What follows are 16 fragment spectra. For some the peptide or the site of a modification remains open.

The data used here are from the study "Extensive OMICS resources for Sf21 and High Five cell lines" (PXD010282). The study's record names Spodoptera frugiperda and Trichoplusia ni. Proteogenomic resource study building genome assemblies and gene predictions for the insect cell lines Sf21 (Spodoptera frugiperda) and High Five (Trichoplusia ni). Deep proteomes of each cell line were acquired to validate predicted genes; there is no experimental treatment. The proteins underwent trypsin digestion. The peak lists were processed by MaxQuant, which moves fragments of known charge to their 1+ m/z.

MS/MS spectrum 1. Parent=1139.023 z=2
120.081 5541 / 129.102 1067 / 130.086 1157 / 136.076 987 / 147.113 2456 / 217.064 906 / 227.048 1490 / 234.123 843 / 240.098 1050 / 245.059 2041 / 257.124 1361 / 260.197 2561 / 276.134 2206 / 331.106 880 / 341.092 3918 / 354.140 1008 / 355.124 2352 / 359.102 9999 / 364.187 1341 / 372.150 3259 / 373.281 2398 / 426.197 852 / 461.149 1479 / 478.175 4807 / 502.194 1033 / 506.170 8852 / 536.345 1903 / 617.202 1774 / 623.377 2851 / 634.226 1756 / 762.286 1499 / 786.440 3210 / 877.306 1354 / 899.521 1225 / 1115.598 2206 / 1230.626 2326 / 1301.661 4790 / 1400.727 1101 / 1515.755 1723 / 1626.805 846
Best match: C(+39.99)TNFQQDVADSEIYSYLLK
Probability correct: 75%
Next best: anything else, 25%
Ion assignments: 359.10 = b3, 506.17 = b4, 120.08 = immonium F, 478.18 = a4, 1301.66 = y11, 341.09 = b3-H2O, 372.15 = internal-QQD, 786.44 = y6, 623.38 = y5, 260.20 = y2, 147.11 = y1, 373.28 = y3, 1230.63 = y10, 276.13 = internal-FQ, 1115.60 = y9, 245.06 = b2, 536.35 = y4, 617.20 = b5-NH3, 634.23 = b5, 1515.76 = y13, 762.29 = b6, 227.05 = b2-H2O, 257.12 = internal-QQ, 877.31 = b7, 364.19 = internal-IYS, 899.52 = y7, 130.09 = y1-NH3, 1400.73 = y12, 129.10 = y1-H2O, 136.08 = immonium Y, 217.06 = a2, 331.11 = a3

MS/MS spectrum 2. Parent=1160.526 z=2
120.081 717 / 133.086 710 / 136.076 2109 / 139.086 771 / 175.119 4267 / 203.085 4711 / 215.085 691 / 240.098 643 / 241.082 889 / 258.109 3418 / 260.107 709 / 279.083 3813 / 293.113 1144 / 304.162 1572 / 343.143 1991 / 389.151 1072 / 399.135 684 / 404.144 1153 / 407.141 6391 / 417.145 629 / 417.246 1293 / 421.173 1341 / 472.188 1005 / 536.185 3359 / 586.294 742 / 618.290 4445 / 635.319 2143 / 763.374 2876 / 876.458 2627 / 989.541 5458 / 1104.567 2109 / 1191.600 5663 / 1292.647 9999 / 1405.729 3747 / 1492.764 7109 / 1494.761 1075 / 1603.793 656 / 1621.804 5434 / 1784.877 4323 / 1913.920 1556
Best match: M(+15.99)MQEYESLTSDLLQW(+31.99)IER
Probability correct: 50%
Next best: MM(+15.99)QEYESLTSDLLQW(+31.99)IER, 40%
Ion assignments for the leading candidate: 1292.65 = y10, 1492.76 = y12, 407.14 = b3, 1191.60 = y9, 989.54 = y7, 1621.80 = y13, 618.29 = y4-NH3, 1784.88 = y14, 175.12 = y1, 279.08 = b2, 1405.73 = y11, 258.11 = internal-QE, 536.19 = b4, 763.37 = y5, 876.46 = y6, 635.32 = y4, 136.08 = immonium Y, 1104.57 = y8, 343.14 = b3-CH4SO, 304.16 = y2, 1913.92 = y15, 421.17 = internal-QEY, 417.25 = y3, 293.11 = internal-EY, 389.15 = internal-MQE, 472.19 = b4-CH4SO, 260.11 = internal-MQ, 215.09 = b2-CH4SO, 1603.79 = y13-H2O, 240.10 = internal-QE-H2O

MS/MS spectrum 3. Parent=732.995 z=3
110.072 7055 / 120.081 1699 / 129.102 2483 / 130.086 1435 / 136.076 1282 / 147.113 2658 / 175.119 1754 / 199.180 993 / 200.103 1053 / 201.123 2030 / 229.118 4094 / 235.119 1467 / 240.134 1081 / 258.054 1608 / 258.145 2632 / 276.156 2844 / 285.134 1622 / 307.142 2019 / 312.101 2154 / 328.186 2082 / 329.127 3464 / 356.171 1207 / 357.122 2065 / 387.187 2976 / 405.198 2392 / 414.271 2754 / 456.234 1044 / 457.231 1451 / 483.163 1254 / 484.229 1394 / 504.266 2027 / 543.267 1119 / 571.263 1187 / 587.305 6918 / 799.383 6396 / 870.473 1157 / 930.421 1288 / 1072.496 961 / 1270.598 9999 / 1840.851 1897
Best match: C(+57.02)N(-17.03)VSGAAFHPTAAMPDHFQR
Probability correct: 40%
Next best: anything else, 60%
Ion assignments: 1270.60 = y11, 110.07 = immonium H, 587.31 = y4, 799.38 = y6, 329.13 = a3, 357.12 = b3, 1840.85 = y17, 175.12 = y1, 120.08 = immonium F, 285.13 = internal-FH, 258.05 = b2, 235.12 = internal-HP, 930.42 = y7, 483.16 = b5-H2O, 356.17 = internal-AFH, 200.10 = internal-GAA, 1072.50 = y9

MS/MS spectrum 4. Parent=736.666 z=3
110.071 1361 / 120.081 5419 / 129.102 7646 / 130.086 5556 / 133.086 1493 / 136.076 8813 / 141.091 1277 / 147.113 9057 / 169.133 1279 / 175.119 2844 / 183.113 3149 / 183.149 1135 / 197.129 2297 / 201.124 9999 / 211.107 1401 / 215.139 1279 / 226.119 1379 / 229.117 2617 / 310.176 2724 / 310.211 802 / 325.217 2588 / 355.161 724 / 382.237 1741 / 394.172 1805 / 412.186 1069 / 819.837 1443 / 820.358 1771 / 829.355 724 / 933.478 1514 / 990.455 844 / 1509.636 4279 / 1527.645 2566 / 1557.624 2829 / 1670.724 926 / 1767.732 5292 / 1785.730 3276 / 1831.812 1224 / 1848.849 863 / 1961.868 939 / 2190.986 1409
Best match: EVMQEVAQLAQFDEELYK with a calcium ion in place of two protons (+37.947 Da) (unlocalised)
Probability correct: 40%
Next best: anything else, 60%
Ion assignments: 201.12 = a2, 147.11 = y1, 136.08 = immonium Y, 129.10 = y1-H2O, 130.09 = y1-NH3, 120.08 = immonium F, 1767.73 = b15-H2O, 1509.64 = b13-H2O, 1785.73 = b15, 310.18 = y2, 229.12 = b2, 1527.65 = b13, 211.11 = b2-H2O, 1831.81 = y15-NH3, 1961.87 = y16-H2O, 1848.85 = y15

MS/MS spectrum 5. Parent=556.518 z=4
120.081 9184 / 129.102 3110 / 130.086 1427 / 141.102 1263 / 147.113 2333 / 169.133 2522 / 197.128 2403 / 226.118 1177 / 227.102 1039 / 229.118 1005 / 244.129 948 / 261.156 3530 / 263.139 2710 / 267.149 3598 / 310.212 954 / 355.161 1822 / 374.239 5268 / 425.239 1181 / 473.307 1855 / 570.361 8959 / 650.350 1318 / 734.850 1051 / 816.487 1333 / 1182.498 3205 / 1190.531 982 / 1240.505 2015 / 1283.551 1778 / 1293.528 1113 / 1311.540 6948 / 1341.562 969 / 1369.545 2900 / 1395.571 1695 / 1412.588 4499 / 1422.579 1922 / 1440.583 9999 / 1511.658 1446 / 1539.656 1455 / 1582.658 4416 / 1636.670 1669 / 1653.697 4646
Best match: APEQVTEFIEEEVNPVLNK plus a calcium ion in place of two protons (+37.947 Da), site not determined
Probability correct: 90%
Next best: none
Ion assignments: 1440.58 = b12, 120.08 = immonium F, 570.36 = y5, 1311.54 = b11, 374.24 = y3, 1653.70 = b14, 1412.59 = a12, 261.16 = y2, 129.10 = y1-H2O, 169.13 = internal-PV-CO, 197.13 = internal-PV, 147.11 = y1, 1422.58 = b12-H2O, 473.31 = y4, 355.16 = internal-PEQ, 1283.55 = a11, 1636.67 = b14-NH3, 1539.66 = b13, 1511.66 = a13, 130.09 = y1-NH3, 141.10 = a2, 1293.53 = b11-H2O, 734.85 = y12^2+, 227.10 = internal-PE, 229.12 = internal-EV, 1190.53 = y10-H2O, 310.21 = internal-PVL, 244.13 = y2-NH3

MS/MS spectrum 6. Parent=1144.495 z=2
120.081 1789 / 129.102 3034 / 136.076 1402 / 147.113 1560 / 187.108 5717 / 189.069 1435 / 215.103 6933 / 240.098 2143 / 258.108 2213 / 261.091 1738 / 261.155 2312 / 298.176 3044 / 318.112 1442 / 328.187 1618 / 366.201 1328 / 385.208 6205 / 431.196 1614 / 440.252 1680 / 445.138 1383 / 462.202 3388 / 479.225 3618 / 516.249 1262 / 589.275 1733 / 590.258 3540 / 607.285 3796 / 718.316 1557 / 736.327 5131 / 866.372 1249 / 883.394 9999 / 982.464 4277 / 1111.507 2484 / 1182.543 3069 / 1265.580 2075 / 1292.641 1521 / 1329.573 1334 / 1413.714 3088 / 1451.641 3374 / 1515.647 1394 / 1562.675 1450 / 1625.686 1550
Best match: DVLGMEQGEM(+15.99)AEVFEQW(+31.99)NK
Probability correct: 90%
Next best: none
Chemical formula: C97H146N24O36S2; Share of listed intensity explained: 86%; Residues whose order the peaks leave open: D1-V2, E6-Q7, G8-E9
Ion assignments: 883.39 = y6, 215.10 = b2, 385.21 = b4, 187.11 = a2, 736.33 = y5, 982.46 = y7, 607.29 = y4, 479.23 = y3, 590.26 = y4-NH3, 462.20 = y3-NH3, 1451.64 = y12-CH4SO, 1182.54 = y9, 129.10 = y1-H2O, 1111.51 = y8, 261.16 = y2, 258.11 = internal-EQ, 240.10 = internal-EQ-H2O, 1265.58 = y10-CH4SO, 120.08 = immonium F, 261.09 = internal-ME, 589.28 = y4-H2O, 328.19 = b3, 431.20 = internal-LGME, 147.11 = y1, 718.32 = y5-H2O, 1625.69 = y13-H2O, 318.11 = internal-GME, 189.07 = internal-GM, 1515.65 = y12, 1329.57 = y10, 516.25 = b5, 866.37 = y6-NH3

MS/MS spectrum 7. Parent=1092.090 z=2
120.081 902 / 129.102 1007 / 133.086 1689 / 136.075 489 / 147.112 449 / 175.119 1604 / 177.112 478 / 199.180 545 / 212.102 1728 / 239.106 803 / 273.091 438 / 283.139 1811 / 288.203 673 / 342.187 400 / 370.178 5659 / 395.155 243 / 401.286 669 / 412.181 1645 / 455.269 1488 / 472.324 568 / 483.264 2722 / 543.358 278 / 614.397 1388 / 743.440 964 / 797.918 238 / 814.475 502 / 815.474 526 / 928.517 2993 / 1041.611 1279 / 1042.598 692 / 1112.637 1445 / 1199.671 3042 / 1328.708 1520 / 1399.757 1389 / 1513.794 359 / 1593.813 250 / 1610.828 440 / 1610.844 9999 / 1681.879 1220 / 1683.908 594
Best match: C(+57.02)LLIAPNAESALNAEAAALLR selected as M+2
Probability correct: 99%
Next best: none
Chemical formula: C94H161N27O30S; Share of listed intensity explained: 65%; Residues whose order the peaks leave open: C1-I4
Ion assignments: 1610.84 = y16, 1199.67 = y12, 928.52 = y9, 283.14 = internal-APN, 212.10 = internal-PN, 412.18 = internal-PNAE, 175.12 = y1, 1328.71 = y13, 1112.64 = y11, 1399.76 = y14, 614.40 = y6, 1041.61 = y10, 1681.88 = y17, 743.44 = y7, 288.20 = y2, 401.29 = y3, 472.32 = y4, 815.47 = y8 isotope, 814.48 = y8, 1513.79 = y15, 543.36 = y5, 1593.81 = y16-NH3

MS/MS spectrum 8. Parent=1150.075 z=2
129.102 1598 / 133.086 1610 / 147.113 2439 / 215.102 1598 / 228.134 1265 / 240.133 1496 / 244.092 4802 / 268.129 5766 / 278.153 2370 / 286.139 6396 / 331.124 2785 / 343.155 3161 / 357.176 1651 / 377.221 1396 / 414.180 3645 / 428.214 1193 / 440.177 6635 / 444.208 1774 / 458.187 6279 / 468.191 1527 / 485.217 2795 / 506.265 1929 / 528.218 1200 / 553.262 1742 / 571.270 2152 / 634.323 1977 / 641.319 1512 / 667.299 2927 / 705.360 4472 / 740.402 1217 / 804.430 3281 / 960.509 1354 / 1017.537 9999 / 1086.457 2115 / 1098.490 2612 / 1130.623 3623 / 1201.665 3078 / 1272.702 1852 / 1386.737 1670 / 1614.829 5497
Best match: (+27.99)-VSAGDLNPMNAAIGGVVAQEVMK
Probability correct: 85%
Next best: anything else, 15%
Chemical formula: C97H163N27O33S2; Share of listed intensity explained: 87%; Residues whose order the peaks leave open: V1-S2, G4-D5, P8-M9, G15-V16
Ion assignments: 1017.54 = y10, 440.18 = b5-H2O, 286.14 = b3, 458.19 = b5, 268.13 = b3-H2O, 1614.83 = y16, 244.09 = internal-AGD, 705.36 = y6, 414.18 = internal-PMNA, 1130.62 = y11, 804.43 = y7, 1201.67 = y12, 667.30 = b7-H2O, 485.22 = internal-PMNAA, 331.12 = internal-SAGD, 1098.49 = b11, 147.11 = y1, 278.15 = y2, 571.27 = b6, 634.32 = y5, 506.27 = y4, 1272.70 = y13, 553.26 = b6-H2O, 1386.74 = y14, 357.18 = internal-QEV, 129.10 = y1-H2O, 215.10 = b2, 377.22 = y3, 960.51 = y9, 228.13 = internal-LN, 428.21 = internal-VAQE

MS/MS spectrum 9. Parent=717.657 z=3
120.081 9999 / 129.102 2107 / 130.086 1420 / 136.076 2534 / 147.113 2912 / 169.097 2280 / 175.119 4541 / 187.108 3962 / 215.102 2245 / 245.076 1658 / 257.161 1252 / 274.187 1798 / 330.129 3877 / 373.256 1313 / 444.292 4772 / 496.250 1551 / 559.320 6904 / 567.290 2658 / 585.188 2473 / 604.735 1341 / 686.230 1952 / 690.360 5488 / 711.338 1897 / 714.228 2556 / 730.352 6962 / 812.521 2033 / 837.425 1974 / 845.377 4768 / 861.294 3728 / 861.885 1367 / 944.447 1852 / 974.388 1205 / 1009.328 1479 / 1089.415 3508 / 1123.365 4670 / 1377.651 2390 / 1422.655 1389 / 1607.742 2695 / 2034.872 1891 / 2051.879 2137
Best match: VDDVDADALAALVDYAYTGR with a calcium ion in place of two protons (+37.947 Da) (unlocalised)
Probability correct: 90%
Next best: none
Ion assignments: 730.35 = y6, 845.38 = y7, 175.12 = y1, 187.11 = a2, 330.13 = b3, 1607.74 = y15, 567.29 = y5, 136.08 = immonium Y, 215.10 = b2, 2051.88 = y19, 2034.87 = y19-NH3, 944.45 = y8, 496.25 = y4, 861.89 = y16^2+

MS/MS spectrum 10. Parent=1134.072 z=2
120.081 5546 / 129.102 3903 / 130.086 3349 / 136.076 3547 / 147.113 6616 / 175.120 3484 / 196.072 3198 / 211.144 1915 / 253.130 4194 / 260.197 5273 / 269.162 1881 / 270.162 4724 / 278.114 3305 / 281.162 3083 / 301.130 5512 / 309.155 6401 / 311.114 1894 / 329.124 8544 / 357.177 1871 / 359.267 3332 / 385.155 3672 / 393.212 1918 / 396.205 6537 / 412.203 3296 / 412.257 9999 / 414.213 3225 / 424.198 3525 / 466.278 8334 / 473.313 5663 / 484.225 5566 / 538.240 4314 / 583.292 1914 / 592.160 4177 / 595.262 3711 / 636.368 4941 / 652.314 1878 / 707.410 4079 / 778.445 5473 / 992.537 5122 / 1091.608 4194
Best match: (+27.99)-NWINGSEFSIVDVAAYNVIK
Probability correct: 25%
Next best: anything else, 75%
Ion assignments: 329.12 = b2, 147.11 = y1, 473.31 = y4, 120.08 = immonium F, 301.13 = a2, 778.45 = y7, 260.20 = y2, 992.54 = y9, 636.37 = y5, 538.24 = b4-H2O, 1091.61 = y10, 707.41 = y6, 129.10 = y1-H2O, 595.26 = b5-H2O, 136.08 = immonium Y, 424.20 = b3-H2O, 130.09 = y1-NH3, 359.27 = y3, 278.11 = internal-YN, 414.21 = a3, 311.11 = b2-H2O, 357.18 = internal-DVAA

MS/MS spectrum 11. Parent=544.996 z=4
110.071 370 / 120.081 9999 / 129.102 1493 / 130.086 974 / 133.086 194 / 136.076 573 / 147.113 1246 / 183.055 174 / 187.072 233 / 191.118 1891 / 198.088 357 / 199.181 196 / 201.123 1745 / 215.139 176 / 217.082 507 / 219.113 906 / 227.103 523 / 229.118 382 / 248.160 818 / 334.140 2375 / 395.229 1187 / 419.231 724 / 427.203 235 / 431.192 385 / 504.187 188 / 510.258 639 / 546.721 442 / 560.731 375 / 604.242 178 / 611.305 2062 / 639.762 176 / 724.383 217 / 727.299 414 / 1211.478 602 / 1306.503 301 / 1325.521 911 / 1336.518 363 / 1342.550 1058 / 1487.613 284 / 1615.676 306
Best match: FADIPEEELENQLTDFTK, carrying a calcium ion in place of two protons (+37.947 Da) at an undetermined site
Probability correct: 90%
Next best: none
Ion assignments: 120.08 = immonium F, 334.14 = b3, 611.31 = y5, 191.12 = a2, 201.12 = internal-DI-CO, 129.10 = y1-H2O, 147.11 = y1, 395.23 = y3, 130.09 = y1-NH3, 1325.52 = b11, 219.11 = b2, 248.16 = y2, 510.26 = y4, 1211.48 = b10, 227.10 = internal-PE, 217.08 = internal-TD, 229.12 = internal-DI, 1615.68 = y13-H2O, 1487.61 = y12-NH3, 187.07 = internal-AD, 724.38 = y6, 215.14 = internal-LT

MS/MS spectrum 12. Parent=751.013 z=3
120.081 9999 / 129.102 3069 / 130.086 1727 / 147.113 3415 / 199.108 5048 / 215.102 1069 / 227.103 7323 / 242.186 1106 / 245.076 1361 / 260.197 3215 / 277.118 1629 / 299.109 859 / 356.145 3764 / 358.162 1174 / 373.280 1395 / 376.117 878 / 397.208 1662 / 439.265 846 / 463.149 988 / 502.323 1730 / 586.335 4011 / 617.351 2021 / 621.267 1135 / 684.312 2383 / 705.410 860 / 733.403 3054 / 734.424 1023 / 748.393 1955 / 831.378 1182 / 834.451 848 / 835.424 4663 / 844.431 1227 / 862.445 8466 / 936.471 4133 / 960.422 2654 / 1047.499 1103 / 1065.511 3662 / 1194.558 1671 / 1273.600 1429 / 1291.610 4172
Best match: KIS(+79.97)AGFFEPEETSMDEILK
Probability correct: 95%
Next best: none
Chemical formula: C97H152N21O36PS; Share of listed intensity explained: 92%; Residues whose order the peaks leave open: K1-I2, S3-F6
Ion assignments: 120.08 = immonium F, 862.45 = b8-H3PO4, 227.10 = internal-EP, 199.11 = internal-EP-CO, 835.42 = y7, 1291.61 = y11, 936.47 = y8, 586.34 = b6-H3PO4, 356.15 = internal-EPE, 1065.51 = y9, 147.11 = y1, 260.20 = y2, 129.10 = y1-H2O, 733.40 = b7-H3PO4, 960.42 = b8, 684.31 = b6, 617.35 = y5, 748.39 = y6, 502.32 = y4, 130.09 = y1-NH3, 1194.56 = y10, 277.12 = internal-FE, 1273.60 = y11-H2O, 373.28 = y3, 245.08 = internal-DE, 831.38 = b7, 358.16 = internal-DEI, 242.19 = b2, 1047.50 = y9-H2O, 463.15 = internal-SMDE, 376.12 = internal-MDE, 439.27 = b5-H3PO4

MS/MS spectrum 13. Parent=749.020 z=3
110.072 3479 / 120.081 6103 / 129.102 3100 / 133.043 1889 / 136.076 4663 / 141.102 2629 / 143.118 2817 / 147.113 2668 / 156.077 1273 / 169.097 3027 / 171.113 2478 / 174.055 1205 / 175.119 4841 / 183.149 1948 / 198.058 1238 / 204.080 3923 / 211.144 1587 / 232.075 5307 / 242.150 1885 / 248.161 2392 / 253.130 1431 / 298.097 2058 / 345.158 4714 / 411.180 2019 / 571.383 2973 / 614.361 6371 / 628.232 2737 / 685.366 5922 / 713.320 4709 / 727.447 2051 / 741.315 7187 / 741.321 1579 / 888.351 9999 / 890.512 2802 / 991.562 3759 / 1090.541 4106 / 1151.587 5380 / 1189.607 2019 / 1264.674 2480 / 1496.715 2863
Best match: C(+57.02)HLC(+57.02)GIM(+15.99)PAVGDEW(+31.99)PLITK
Probability correct: 85%
Next best: anything else, 15%
Chemical formula: C97H153N25O30S3; Share of listed intensity explained: 38%; Residues whose order the peaks leave open: C1-H2, C4-G5, P8-A9, G11-W14, P15-I17
Ion assignments: 888.35 = b7, 741.32 = b6, 713.32 = a6, 1090.54 = y9, 110.07 = immonium H, 129.10 = y1-H2O, 571.38 = y5, 628.23 = b5, 147.11 = y1, 248.16 = y2, 298.10 = b2, 411.18 = b3, 1189.61 = y10, 133.04 = a1

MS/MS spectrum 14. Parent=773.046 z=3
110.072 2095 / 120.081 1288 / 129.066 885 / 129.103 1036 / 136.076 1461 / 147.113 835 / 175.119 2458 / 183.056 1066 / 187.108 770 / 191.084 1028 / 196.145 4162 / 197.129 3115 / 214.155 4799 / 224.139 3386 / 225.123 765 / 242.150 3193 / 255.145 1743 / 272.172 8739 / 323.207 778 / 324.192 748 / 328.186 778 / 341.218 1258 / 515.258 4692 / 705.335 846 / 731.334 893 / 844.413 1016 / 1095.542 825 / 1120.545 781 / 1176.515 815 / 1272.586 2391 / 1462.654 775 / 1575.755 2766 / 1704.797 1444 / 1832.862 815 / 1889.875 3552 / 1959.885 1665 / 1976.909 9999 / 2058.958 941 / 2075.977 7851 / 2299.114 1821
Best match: QLVSGQEFRPW(+15.99)ELTDNEPR
Probability correct: 70%
Next best: QLVSGQEFRP(+15.99)WELTDNEPR, 5%; anything else, 25%
Ion assignments for the leading candidate: 1976.91 = y16, 272.17 = y2, 2075.98 = y17, 214.16 = a2, 515.26 = y4, 1889.88 = y15, 224.14 = b2-H2O, 242.15 = b2, 1575.76 = y12, 175.12 = y1, 1272.59 = y10, 255.15 = y2-NH3, 1959.89 = y16-NH3, 1704.80 = y13, 120.08 = immonium F, 341.22 = b3, 844.41 = y7, 2058.96 = y17-NH3, 731.33 = y6, 1832.86 = y14, 323.21 = b3-H2O, 187.11 = internal-VS, 225.12 = b2-NH3, 324.19 = b3-NH3

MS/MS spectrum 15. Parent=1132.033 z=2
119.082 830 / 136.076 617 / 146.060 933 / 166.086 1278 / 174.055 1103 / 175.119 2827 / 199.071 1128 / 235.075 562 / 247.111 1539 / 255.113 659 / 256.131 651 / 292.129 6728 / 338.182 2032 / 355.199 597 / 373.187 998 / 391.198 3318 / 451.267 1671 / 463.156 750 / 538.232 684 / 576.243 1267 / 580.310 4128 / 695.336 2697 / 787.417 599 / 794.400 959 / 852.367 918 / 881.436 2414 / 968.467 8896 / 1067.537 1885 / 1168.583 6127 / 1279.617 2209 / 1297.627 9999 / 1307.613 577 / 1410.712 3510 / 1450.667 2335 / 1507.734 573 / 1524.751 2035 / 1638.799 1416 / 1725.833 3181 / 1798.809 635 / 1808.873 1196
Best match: TW(+3.99)VM(+15.99)SNNIETVSSVDEIYR
Probability correct: 90%
Next best: none
Chemical formula: C96H151N25O36S; Share of listed intensity explained: 84%; Residues whose order the peaks leave open: T1-W2
Ion assignments: 1297.63 = y11, 968.47 = y8, 292.13 = b2, 1168.58 = y10, 580.31 = y4, 1410.71 = y12, 391.20 = b3, 1725.83 = y15, 175.12 = y1, 695.34 = y5, 881.44 = y7, 1279.62 = y11-H2O, 1524.75 = y13, 338.18 = y2, 1067.54 = y9, 451.27 = y3, 247.11 = internal-VM(+15.99), 1638.80 = y14, 1808.87 = y16-CH4SO, 373.19 = b3-H2O, 794.40 = y6, 538.23 = b4, 136.08 = immonium Y, 1507.73 = y13-NH3, 235.08 = internal-M(+15.99)S

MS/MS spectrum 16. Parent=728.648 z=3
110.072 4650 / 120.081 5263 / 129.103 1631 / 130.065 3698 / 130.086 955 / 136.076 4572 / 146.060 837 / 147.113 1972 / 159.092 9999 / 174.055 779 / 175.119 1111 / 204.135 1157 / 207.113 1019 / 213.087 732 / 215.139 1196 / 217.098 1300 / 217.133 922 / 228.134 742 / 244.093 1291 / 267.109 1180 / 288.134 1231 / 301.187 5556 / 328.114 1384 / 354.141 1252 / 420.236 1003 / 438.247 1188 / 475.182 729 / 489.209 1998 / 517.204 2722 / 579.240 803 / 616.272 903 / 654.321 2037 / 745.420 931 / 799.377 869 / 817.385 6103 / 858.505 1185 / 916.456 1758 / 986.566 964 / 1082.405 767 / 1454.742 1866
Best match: FPDDSW(+3.99)ESNWVYSEHPGK
Probability correct: 55%
Next best: FPDDSWESNW(+3.99)VYSEHPGK, 30%; anything else, 15%
Ion assignments for the leading candidate: 159.09 = immonium W, 817.39 = y7, 301.19 = y3, 120.08 = immonium F, 110.07 = immonium H, 136.08 = immonium Y, 517.20 = internal-ESNW, 654.32 = y6, 147.11 = y1, 916.46 = y8, 129.10 = y1-H2O, 328.11 = internal-PDD, 354.14 = internal-SEH, 438.25 = y4, 267.11 = internal-EH, 204.14 = y2, 420.24 = y4-H2O, 130.09 = y1-NH3, 217.13 = a2, 799.38 = y7-H2O, 1082.41 = b9, 213.09 = internal-PD, 475.18 = b4